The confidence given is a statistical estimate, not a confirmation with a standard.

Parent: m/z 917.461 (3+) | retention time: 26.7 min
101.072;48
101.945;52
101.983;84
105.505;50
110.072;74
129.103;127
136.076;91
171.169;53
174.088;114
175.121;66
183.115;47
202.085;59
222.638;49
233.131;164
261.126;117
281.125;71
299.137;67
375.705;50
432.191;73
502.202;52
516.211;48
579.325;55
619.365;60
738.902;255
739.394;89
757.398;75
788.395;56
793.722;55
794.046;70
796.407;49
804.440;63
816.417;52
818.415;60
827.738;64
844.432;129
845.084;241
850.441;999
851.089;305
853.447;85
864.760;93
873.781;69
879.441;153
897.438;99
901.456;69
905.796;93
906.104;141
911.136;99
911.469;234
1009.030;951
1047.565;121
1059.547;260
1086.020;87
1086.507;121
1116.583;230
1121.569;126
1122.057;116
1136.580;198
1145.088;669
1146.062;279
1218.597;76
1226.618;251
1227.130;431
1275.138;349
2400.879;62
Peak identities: y1 +R at 175.121 | y10 at 1116.583 | y13++ +FGR at 738.902 | y14++ +D at 796.407 | y15++ +N at 853.447 | y18++ +PTL at 1009.030 | y19++ +T at 1059.547 | y21++ +GN at 1145.088 | y22++ +Y at 1226.618 | y23++ +P at 1275.138 | y24+++ +S at 879.441 | b2 +NS at 202.085 | b3 +P at 299.137 | y15-H2O++ at 844.432 | y16-NH3++ at 901.456 | y21-NH3++ at 1136.580 | b3-H2O at 281.125 | b5-NH3 at 502.202 | a2 at 174.088 | int(PY-CO) at 233.131 | int(PY) at 261.126 | int(PYGN) at 432.191 | imm Q at 101.072 | imm Y at 136.076
Interpretation: NSPYGNTPTLNDFGRDLTVQAKEGR
P(correct): 0.90
Chemical formula: C117H184N36O41
Source protein: ATP-dependent Clp protease ATP-binding subunit signature (DEACI_0692, A0A8S0VVS2)
Protein positions: 163-187
Protein's organism: Acididesulfobacillus acetoxydans

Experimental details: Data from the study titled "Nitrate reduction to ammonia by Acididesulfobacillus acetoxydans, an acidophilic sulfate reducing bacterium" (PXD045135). The sample comes from Acididesulfobacillus acetoxydans. Conditions of this sample: strain: DSM 29876; material: cells; medium: anoxic basal medium with glycerol and yeast extract; time: mid-exponential phase; treatment: sulfate as electron acceptor (20 mM sulfate). Proteins were proteolysed with trypsin. Spectra were acquired by HCD fragmentation; the instrument was Orbitrap Exploris 480.